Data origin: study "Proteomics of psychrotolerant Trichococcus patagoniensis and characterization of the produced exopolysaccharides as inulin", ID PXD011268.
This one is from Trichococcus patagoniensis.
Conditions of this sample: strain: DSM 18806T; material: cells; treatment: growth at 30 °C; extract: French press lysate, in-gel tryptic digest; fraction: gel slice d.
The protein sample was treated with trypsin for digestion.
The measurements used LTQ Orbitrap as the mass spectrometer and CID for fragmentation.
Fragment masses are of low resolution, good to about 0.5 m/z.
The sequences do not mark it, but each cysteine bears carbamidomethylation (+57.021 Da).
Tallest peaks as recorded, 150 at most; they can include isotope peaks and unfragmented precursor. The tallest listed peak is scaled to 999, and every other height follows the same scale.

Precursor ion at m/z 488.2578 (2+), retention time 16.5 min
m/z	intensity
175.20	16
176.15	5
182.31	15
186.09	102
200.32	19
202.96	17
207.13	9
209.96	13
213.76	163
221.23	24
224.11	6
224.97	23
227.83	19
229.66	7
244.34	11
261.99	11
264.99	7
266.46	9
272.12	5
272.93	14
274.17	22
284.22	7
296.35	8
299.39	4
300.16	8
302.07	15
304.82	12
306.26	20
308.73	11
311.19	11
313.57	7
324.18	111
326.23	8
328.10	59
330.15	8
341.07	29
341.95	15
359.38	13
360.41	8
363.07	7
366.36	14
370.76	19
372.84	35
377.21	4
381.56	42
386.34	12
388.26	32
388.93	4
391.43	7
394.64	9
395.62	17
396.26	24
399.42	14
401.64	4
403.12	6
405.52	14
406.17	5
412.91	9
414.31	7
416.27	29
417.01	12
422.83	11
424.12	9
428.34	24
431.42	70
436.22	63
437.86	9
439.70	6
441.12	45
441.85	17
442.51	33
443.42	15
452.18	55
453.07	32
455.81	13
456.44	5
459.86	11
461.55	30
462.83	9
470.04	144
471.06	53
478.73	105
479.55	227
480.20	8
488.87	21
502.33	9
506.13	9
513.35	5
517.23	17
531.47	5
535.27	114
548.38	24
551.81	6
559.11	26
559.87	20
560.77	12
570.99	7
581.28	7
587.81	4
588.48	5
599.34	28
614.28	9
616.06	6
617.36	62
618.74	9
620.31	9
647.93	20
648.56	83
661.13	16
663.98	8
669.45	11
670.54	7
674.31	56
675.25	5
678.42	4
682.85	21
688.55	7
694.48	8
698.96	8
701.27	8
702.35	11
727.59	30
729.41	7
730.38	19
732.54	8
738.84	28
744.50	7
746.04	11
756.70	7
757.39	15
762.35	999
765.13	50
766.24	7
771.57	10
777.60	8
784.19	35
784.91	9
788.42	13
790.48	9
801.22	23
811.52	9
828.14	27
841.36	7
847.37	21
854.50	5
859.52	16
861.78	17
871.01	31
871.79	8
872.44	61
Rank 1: NVNIM[Oxidation]NVR (secure)
Modified residues: oxidation on M5; Elemental formula: C39H70N14O13S; Theoretical neutral mass: 974.4967 Da; Share of listed intensity explained: 40%; Bond coverage: 6 of 7; Order not shown by the fragments: N1-V2
What each peak is: 186.09 (a(2)); 274.17 (y(2)); 328.10 (b(3)); 388.26 (y(3)); 441.12 (b(4)); 479.55 (precursor-18^2); 535.27 (y(4)); 648.56 (y(5)); 674.31 (a(6)); 762.35 (y(6)); 801.22 (b(7))